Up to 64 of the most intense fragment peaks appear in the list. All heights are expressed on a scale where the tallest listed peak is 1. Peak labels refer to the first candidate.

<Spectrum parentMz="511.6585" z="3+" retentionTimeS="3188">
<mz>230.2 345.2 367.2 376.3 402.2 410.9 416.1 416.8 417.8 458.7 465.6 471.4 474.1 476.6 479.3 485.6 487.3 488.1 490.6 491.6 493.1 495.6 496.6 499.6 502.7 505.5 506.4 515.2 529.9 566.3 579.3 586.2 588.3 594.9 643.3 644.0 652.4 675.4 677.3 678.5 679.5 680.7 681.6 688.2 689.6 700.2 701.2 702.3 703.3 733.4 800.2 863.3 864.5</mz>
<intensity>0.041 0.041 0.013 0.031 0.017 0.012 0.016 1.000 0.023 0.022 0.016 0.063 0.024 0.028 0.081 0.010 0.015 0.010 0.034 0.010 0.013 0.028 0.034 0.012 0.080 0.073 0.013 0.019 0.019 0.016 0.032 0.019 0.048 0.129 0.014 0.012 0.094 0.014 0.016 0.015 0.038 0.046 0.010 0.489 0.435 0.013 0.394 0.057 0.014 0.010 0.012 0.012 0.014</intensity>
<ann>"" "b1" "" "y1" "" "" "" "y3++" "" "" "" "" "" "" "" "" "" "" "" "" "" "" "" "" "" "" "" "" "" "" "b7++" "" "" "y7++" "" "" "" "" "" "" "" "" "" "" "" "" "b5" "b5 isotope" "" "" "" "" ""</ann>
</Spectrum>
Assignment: (+229.16)-DGIADVK(+229.16)K(+229.16) (almost certain, 99%)
Calculated mass: 1531.9542 Da; Precursor mass error: -0.4 ppm; Matched intensity: 45%; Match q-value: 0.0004; Source protein: Protein SGT1 homolog (Sugt1, Q9CX34); Position in protein: 63-70; Protein's organism: Mus musculus; Order not fixed by the main ion series: G2-D5, V6-K7

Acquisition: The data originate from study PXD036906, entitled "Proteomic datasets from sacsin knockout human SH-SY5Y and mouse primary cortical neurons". The sample was obtained from Mus musculus. Digestion of the proteins employed trypsin. Precursors were fragmented using CID. Fragment m/z values are accurate only to about 0.5.